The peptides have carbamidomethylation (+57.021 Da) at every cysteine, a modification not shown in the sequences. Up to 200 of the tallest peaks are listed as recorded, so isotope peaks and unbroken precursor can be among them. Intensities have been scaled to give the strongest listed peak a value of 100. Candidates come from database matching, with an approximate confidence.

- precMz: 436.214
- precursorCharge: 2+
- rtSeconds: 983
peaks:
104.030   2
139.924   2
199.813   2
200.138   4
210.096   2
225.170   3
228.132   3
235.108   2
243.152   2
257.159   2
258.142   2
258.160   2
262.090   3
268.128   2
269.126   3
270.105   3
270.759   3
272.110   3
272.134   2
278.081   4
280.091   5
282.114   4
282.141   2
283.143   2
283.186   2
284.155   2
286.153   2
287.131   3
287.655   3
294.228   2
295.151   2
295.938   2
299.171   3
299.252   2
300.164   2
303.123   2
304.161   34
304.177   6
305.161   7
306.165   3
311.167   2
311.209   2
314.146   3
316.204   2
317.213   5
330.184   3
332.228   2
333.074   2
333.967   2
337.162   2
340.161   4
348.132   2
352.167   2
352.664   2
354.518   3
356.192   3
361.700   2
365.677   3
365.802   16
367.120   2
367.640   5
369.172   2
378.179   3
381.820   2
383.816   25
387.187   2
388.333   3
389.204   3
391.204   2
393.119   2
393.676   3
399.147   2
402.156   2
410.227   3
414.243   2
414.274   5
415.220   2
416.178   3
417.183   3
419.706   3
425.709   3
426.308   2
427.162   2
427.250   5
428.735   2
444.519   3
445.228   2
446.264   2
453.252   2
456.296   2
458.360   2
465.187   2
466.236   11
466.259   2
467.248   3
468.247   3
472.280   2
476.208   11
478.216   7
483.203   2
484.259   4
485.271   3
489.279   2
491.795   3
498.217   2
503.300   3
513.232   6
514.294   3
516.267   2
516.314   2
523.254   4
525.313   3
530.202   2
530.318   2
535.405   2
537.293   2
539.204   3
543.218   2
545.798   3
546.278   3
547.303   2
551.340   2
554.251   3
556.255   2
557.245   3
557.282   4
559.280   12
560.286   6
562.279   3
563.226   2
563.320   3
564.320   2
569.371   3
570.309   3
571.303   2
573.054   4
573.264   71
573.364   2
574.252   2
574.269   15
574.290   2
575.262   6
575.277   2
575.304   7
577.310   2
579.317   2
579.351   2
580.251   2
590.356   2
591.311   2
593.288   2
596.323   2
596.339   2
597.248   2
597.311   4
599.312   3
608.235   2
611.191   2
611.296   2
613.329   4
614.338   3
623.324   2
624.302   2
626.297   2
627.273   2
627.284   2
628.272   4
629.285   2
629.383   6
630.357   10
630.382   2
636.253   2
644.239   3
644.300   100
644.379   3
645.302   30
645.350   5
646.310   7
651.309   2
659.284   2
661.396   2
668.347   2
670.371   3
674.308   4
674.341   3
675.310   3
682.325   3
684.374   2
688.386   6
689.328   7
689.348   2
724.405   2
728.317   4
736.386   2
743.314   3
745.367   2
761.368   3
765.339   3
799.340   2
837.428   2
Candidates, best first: unknown
Neutral mass: 870.413 Da

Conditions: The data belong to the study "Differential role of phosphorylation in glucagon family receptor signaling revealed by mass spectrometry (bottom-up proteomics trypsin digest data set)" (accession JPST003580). The sample derives from Homo sapiens. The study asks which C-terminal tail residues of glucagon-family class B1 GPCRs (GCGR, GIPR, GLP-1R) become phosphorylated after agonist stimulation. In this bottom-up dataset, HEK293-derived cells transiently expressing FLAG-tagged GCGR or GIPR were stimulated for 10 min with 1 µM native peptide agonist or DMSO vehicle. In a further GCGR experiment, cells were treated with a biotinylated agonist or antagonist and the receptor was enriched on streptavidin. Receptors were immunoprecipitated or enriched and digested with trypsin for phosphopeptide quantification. Experimental condition: strain: FreeStyle 293-F; material: cells; treatment: vehicle (DMSO); time: 10 min. Proteins were cut into peptides with trypsin.